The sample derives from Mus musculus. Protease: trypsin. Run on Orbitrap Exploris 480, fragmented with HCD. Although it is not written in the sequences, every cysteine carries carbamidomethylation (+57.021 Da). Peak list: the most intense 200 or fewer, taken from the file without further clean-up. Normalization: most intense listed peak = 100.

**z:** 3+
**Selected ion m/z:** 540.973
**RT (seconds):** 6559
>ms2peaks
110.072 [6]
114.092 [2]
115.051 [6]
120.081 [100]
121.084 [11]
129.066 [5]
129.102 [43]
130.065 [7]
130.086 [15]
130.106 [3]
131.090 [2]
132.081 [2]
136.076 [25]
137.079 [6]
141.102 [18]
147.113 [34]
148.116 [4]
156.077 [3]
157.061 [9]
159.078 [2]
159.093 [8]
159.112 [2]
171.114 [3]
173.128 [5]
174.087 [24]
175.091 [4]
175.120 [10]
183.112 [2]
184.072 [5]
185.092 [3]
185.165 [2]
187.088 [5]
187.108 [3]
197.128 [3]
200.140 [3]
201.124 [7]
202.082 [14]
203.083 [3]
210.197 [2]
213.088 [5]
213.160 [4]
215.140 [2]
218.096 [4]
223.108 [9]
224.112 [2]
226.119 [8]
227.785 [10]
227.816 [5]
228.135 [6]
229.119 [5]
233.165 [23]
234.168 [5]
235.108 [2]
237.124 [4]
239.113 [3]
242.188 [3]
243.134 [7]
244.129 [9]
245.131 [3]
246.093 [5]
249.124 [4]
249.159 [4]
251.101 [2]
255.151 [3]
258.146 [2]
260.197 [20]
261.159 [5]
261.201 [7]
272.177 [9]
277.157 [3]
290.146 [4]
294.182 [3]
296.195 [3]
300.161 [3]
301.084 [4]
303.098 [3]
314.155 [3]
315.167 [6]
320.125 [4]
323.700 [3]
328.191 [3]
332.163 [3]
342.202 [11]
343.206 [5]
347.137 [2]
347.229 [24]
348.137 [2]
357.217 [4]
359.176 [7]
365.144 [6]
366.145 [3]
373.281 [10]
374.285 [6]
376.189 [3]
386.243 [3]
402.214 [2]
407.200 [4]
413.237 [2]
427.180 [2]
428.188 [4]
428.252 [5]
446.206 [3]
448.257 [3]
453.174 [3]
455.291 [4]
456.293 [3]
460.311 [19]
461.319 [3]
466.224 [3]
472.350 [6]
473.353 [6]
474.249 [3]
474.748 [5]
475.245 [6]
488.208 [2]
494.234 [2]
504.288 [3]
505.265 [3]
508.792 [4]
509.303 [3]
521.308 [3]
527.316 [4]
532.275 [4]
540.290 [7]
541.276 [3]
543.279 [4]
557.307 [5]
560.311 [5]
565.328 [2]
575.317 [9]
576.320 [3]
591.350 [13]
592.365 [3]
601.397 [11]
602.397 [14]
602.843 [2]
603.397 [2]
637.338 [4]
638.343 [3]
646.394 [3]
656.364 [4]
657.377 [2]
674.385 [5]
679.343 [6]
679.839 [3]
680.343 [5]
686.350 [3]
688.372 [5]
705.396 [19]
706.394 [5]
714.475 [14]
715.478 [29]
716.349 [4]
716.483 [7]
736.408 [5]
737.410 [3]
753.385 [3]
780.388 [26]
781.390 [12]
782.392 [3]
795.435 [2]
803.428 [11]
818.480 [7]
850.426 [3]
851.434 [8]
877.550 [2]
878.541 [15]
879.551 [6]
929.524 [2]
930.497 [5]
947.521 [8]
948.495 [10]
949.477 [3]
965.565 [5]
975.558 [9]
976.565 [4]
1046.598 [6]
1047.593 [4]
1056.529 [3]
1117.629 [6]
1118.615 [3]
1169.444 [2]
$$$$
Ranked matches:
  FLDKAVELNMISLK, probability 99%
Elemental formula: C74H125N17O21S
From protein: Phosphoserine aminotransferase (Psat1, Q99K85)
Neutral mass: 1619.897 Da
Order not fixed by the main ion series: F1-L2
Peak labels:
immonium F 120.081
y1-H2O 129.102
y1 147.113
y3 347.229
a2 233.165
y2 260.197
y6 705.396
y4 460.311
y1-NH3 130.086
y5 591.350
internal VEL 342.202
immonium F 13C 121.084
b7 803.428
b4-NH3 2+ 244.129
b5 575.317
y8 947.521
internal LNM 359.176
y7 818.480
y2 13C 261.201
y10 1117.629
internal DKA 315.167
y9 1046.598
b6 674.385
internal VEL 13C 343.206
internal LDKA 428.252
b2 261.159
y6 13C 706.394
y8-NH3 930.497
b5-H2O 557.307
a2 13C 234.168
y6-NH3 688.372
y1 13C 148.116
y9 13C 1047.593
y4 13C 461.319
b3 376.189
b5 13C 576.320
y1-H2O 13C 130.106
a6 646.394
internal NMIS 446.206
y2-H2O 242.188
internal MIS 332.163
internal MIS-H2O 314.155
b7 2+ 402.214
internal AVEL 413.237
y1-NH3 13C 131.090
Probably mixed in: NSYLEVLLK, charge 2, m/z 539.81; its peaks: b2 202.082, b3 365.144, y3 373.281, y4 472.350, y6 714.475